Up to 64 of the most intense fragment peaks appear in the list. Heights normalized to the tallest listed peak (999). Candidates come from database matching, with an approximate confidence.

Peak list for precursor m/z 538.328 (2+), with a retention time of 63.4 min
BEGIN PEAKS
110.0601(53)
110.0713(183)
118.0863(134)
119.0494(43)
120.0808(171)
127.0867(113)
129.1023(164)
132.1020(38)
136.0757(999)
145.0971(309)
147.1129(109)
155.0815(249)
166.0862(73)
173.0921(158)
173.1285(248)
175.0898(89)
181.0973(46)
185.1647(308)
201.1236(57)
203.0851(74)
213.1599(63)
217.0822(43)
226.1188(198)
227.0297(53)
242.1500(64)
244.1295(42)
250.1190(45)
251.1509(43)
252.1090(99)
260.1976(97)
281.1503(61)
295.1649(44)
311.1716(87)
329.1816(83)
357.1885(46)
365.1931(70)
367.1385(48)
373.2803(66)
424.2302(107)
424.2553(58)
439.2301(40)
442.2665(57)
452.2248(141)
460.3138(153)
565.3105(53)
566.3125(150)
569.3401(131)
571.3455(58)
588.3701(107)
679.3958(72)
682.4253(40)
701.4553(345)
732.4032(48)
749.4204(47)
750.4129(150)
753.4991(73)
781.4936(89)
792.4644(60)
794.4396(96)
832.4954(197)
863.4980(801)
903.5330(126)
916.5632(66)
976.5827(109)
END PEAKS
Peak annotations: y1 +I (132.1020), y2 +Y (295.1649), y6 (792.4644), y7 +A (863.4980), y8 +I (976.5827), b2 +VI (213.1599), b5 +AER (569.3401), b7 +VL (781.4936), a2 (185.1647), a7 (753.4991), int. AER (357.1885), Y immonium (136.0757)
Sequences that fit:
1. VIAERVLYI (high)
Modifications: none; Chemical formula: C51H86N12O13; Calculated mass: 1074.6437 Da; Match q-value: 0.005; Protein: Protein O-mannosyl-transferase TMTC2 (TMTC2, Q8N394)
Apparently also in the isolation window: ATAMLQSLLK/2 at m/z 538.31, with y1 (147.1129), b2 (173.0921), b3 (244.1295), y2 (260.1976), y3 (373.2803), y4 (460.3138), y5 (588.3701), y6 (701.4553), y7 (832.4954), y8 (903.5330)

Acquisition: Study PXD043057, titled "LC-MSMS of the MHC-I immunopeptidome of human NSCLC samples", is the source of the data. The sample comes from Homo sapiens. Experimental condition: material: lung tumor tissue; clinical group: non-small cell lung carcinoma; extract: MHC class I immunoprecipitation (W6/32), eluted peptides. Protease digestion: not performed. Data acquired on orbitrap.